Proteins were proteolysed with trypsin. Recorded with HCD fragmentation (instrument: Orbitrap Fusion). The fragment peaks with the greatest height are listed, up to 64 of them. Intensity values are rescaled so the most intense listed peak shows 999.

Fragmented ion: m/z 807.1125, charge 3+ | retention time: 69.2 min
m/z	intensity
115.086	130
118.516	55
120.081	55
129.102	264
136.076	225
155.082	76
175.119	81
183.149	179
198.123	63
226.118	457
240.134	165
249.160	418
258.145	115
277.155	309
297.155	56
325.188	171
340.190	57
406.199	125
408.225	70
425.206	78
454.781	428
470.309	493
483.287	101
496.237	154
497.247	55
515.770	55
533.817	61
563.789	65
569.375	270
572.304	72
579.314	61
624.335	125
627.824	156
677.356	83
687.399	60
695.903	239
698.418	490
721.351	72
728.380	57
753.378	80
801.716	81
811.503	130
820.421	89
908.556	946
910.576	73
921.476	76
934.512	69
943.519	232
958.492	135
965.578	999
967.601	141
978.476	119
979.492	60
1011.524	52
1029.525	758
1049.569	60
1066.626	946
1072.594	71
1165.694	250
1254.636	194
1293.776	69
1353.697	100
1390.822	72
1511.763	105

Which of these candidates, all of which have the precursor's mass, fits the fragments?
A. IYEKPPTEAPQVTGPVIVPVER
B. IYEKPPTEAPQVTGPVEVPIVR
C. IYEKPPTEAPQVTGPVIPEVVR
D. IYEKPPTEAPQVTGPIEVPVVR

It is D, IYEKPPTEAPQVTGPIEVPVVR.

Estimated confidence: 0.99
Peak assignments:
136.076,imm(Y)
155.082,internal GP
175.119,y1
198.123,internal PQ-CO
226.118,internal PQ
240.134,internal EK-H2O
249.160,a2
258.145,internal EK
277.155,b2
297.155,internal APQ
325.188,internal PQV
406.199,b3
425.206,internal PPTE
454.781,y8++
470.309,y4
483.287,y9++
496.237,internal PPTEA
533.817,y10++
563.789,b10++
569.375,y5
627.824,b11++
677.356,b12++
687.399,y13-NH3++
695.903,y13++
698.418,y6
811.503,y7
908.556,y8
934.512,y18-H2O++
943.519,y18++
958.492,b8
965.578,y9
1011.524,b9-H2O
1029.525,b9
1066.626,y10
1165.694,y11
1254.636,b11
1353.697,b12
1390.822,y13
1511.763,b14